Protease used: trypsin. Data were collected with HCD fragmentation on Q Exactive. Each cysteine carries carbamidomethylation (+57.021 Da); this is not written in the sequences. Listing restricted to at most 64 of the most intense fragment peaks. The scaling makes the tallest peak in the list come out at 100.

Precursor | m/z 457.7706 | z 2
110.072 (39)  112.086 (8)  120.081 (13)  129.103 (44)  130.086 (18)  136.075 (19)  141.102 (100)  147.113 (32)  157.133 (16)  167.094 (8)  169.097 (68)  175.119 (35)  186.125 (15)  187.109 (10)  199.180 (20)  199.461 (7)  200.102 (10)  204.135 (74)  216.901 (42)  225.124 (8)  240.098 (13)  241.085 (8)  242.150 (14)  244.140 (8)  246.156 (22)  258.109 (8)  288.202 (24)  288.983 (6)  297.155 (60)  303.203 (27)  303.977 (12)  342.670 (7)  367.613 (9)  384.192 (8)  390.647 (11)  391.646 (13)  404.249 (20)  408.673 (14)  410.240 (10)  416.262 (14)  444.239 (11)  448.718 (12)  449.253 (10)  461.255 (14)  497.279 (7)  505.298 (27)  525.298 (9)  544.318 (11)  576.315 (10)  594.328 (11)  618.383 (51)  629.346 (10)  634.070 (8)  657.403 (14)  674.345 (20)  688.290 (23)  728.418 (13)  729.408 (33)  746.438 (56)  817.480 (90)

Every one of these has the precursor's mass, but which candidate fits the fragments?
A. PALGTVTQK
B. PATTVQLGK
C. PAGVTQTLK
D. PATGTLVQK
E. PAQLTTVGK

Answer: E

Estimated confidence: 0.99
Peak assignments:
129.10 → y1-H2O
130.09 → y1-NH3
141.10 → a2
147.11 → y1
169.10 → b2
186.13 → y2-H2O
187.11 → y2-NH3
200.10 → int(AQ)
204.14 → y2
242.15 → int(QL)
297.16 → b3
303.20 → y3
404.25 → y4
410.24 → b4
449.25 → parent-NH3++
505.30 → y5
594.33 → b6-H2O
618.38 → y6
729.41 → y7-NH3
746.44 → y7
817.48 → y8